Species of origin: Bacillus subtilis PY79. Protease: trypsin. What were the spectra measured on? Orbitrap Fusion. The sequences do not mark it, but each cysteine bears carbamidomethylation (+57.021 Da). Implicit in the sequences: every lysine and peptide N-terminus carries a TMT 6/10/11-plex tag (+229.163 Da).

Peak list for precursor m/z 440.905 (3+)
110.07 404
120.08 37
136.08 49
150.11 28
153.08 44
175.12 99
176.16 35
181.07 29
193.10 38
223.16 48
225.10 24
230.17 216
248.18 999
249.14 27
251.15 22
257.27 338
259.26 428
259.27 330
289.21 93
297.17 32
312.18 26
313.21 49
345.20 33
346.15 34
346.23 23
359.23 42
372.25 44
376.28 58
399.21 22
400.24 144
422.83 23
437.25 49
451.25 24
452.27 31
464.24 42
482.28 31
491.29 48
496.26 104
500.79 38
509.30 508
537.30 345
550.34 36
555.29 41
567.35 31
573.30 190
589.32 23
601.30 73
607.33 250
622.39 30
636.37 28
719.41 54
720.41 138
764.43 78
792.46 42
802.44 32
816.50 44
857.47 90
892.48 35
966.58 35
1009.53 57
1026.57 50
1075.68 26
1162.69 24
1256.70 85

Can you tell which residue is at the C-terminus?
K, lysine.

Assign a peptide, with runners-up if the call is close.
M(ox)SHSQEK - 0.85

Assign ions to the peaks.
376.28 (y1+ +K), 720.41 (y4+ +SQE), 857.47 (y5+ +H), 464.24 (b2+ +M(ox)S), 601.30 (b3+ +H), 400.24 (b2-CH4SO+), 537.30 (b3-CH4SO+), 573.30 (a3+), 110.07 (imm(H)), 230.17 (cleaved tag)

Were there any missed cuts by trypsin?
None.

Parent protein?
Uncharacterized oxidoreductase YjdA (yjdA, O31642), residues 1 to 7.